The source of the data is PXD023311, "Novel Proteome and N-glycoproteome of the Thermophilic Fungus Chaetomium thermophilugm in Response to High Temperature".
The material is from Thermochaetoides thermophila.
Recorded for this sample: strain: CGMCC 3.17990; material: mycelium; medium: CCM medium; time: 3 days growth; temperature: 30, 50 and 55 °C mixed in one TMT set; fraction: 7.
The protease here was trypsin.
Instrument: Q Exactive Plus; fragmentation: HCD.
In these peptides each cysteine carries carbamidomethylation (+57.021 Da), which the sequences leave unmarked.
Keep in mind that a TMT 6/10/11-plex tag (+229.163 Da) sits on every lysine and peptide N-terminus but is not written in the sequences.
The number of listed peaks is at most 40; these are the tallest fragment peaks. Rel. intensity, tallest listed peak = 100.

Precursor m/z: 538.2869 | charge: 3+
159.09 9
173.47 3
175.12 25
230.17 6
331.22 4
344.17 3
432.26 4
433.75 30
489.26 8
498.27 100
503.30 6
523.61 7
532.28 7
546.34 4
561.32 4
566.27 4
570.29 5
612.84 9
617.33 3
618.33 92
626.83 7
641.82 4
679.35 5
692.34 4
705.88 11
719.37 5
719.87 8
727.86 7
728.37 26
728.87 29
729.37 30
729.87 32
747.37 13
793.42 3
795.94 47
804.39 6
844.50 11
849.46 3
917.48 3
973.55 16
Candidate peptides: unknown